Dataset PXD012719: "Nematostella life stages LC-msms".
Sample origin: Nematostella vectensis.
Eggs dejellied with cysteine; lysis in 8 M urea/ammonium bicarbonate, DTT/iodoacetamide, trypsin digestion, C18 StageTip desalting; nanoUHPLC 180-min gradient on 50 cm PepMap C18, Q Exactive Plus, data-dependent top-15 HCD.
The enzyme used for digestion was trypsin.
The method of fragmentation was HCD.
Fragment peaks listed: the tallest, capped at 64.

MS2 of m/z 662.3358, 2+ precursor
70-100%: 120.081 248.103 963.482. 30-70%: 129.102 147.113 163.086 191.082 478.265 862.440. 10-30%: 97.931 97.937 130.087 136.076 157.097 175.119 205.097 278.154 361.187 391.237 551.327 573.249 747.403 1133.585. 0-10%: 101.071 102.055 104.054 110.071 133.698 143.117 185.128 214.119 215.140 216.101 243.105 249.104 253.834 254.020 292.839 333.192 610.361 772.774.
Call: [Carbamyl]-FGITDVQELMK, probability 85%; alternatively other, probability 15%
Elemental formula: C58H94N14O19S
Calculated monoisotopic mass: 1322.6540 Da
Explained intensity: 76%
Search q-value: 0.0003
Order not fixed by the main ion series: V6-E8
Fragment matches: 101.071: immonium Q, 102.055: immonium E, 104.054: immonium M, 120.081: immonium F, 129.102: y1-H2O, 130.087: y1-NH3, 147.113: y1, 163.086: a1, 191.082: b1, 215.140: IT internal, 248.103: b2, 278.154: y2, 333.192: a3, 361.187: b3, 391.237: y3, 747.403: y6, 862.440: y7, 963.482: y8, 1133.585: y10